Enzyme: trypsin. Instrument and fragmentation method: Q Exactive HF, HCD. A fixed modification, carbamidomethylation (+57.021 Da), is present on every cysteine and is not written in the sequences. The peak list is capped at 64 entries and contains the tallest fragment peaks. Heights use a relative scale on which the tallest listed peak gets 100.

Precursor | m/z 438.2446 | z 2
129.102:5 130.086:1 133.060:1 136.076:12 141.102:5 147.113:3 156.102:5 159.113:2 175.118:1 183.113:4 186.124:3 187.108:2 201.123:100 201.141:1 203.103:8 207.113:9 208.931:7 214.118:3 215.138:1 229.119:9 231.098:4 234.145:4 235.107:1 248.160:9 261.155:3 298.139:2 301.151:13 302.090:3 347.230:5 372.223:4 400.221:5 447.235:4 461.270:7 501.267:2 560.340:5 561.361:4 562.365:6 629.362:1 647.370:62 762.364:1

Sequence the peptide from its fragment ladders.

The neutral mass is 874.475 Da for the 2+ precursor at m/z 438.2446.

The y ladder begins at 19.018 (water plus a proton) and is read from the C-terminus:
y1 147.113: +128.095 = K
y2 248.160: +101.047 = T
y3 347.230: +99.070 = V
y4 461.270: +114.040 = N
y5 560.340: +99.070 = V
y6 647.370: +87.030 = S
How far from the last y ion to MH+? 228.11 = possibly D + L/I, or E + V, or M + P (order not shown)

From these steps alone: [gap 228.11]SVNVTK.

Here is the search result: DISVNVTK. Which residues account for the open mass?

228.11 Da is DI, whose residues add up to 228.111.
The peptide's calculated mass is 874.476 Da.

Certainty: 0.99
Fragment annotation: 129.102 y1-H2O; 130.086 y1-NH3; 147.113 y1; 159.113 SV-CO internal; 186.124 VN-CO internal; 187.108 SV internal; 201.123 a2; 214.118 VN internal; 229.119 b2; 248.160 y2; 298.139 b3-H2O; 301.151 SVN internal; 347.230 y3; 372.223 y7-NH3(2+); 400.221 SVNV internal; 461.270 y4; 560.340 y5; 629.362 y6-H2O; 647.370 y6